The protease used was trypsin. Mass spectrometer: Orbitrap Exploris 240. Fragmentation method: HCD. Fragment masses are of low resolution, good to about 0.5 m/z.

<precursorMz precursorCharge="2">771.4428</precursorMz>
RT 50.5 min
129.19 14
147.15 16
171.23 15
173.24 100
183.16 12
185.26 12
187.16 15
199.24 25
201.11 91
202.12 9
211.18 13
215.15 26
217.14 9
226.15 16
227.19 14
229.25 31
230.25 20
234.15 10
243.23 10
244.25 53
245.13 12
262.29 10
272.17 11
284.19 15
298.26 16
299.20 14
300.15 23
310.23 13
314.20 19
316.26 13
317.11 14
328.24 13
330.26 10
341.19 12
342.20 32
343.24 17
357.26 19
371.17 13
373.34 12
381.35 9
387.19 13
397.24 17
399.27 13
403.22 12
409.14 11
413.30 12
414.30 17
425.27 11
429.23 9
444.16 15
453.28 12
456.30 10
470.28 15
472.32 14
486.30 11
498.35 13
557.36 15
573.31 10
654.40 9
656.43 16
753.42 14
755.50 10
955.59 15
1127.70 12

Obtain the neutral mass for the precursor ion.
Result 1540.871 Da; calc: (m/z − 1.00728) × 2.

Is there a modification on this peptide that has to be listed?
Modifications to report: none.

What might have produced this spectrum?
1. SLLTTAEAVVAELPK (confidence 0.99)

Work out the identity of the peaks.
173.24,a2
201.11,b2
244.25,y2
357.26,y3
314.20,b3
397.24,b4-H2O
656.43,y6
147.15,y1
226.15,y2-H2O
955.59,y9
557.36,y5
129.19,y1-H2O
498.35,b5-H2O
183.16,b2-H2O
1127.70,y11
486.30,y4
755.50,y7